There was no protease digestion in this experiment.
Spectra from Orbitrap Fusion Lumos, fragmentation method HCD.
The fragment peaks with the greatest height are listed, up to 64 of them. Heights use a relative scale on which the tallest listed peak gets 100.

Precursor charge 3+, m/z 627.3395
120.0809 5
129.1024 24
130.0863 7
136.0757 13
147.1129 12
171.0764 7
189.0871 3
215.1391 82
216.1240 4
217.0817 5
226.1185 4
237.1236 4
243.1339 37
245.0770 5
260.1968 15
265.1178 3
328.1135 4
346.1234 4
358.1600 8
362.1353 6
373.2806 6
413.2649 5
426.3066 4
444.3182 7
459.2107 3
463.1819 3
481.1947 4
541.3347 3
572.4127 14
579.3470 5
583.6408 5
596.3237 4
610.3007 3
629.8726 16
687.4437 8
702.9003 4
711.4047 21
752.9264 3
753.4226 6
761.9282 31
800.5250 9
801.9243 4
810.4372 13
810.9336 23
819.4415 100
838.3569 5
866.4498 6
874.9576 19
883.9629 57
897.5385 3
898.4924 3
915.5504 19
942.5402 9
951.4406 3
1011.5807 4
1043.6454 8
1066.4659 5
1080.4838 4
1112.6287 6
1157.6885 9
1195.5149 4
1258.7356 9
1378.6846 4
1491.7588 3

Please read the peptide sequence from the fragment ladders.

Neutral mass 1878.997 Da (precursor m/z 627.3395, 3+).

y ladder (C-terminus first), start = water + proton (19.018):
y1 147.1129: +128.0951 = K
y2 260.1968: +113.0839 = L/I
y3 373.2806: +113.0838 = L/I
y4 444.3182: +71.0376 = A
y5 572.4127: +128.0945 = K
y6 687.4437: +115.0310 = D
y7 800.5250: +113.0813 = L/I
y8 915.5504: +115.0254 = D
y9 1043.6454: +128.0950 = K
y10 1157.6885: +114.0431 = N
y11 1258.7356: +101.0471 = T
From the last y ion to the intact peptide (MH+): 621.27 = a gap, left open

The b series is read from the N-terminus and starts from a proton (1.007):
b2 243.1339: +242.1266 = a gap that may be E + L/I, or K + N (this step gives no order)
b3 358.1600: +115.0261 = D
b4 459.2107: +101.0507 = T
b? 1080.4838: +621.2731 = a gap, left open

Between the cleavages of b 459.2107 and y 1258.7356, by the precursor mass: 163.06 = Y

What the steps support is {242.1266}DTYTNKDLDKALLK; they leave the rest open. Mass does not tell L from I, so L stands for either.

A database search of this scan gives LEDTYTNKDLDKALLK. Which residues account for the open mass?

242.1266 Da is LE, whose residues add up to 242.127.
Total: 1878.994 Da calculated, 1878.997 Da from the precursor.

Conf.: secure
What each peak is:
147.1129	y(1)+
260.1968	y(2)+
373.2806	y(3)+
444.3182	y(4)+
572.4127	y(5)+
687.4437	y(6)+
800.5250	y(7)+
915.5504	y(8)+
1043.6454	y(9)+
1157.6885	y(10)+
579.3470	y(10)++
1258.7356	y(11)+
629.8726	y(11)++
711.4047	y(12)++
761.9282	y(13)++
819.4415	y(14)++
883.9629	y(15)++
243.1339	b(2)+
358.1600	b(3)+
459.2107	b(4)+
1080.4838	b(9)+
129.1024	y(1)-H2O+
130.0863	y(1)-NH3+
426.3066	y(4)-H2O+
897.5385	y(8)-H2O+
752.9264	y(13)-H2O++
810.4372	y(14)-H2O++
810.9336	y(14)-NH3++
874.9576	y(15)-H2O++
215.1391	a(2)+
189.0871	DT-CO internal
217.0817	DT internal
237.1236	TY-CO internal
245.0770	ED internal
265.1178	TY internal
328.1135	EDT-H2O internal
346.1234	EDT internal
481.1947	DTYT internal
136.0757	Y immonium
753.4226	y(13)-H2O++ iso1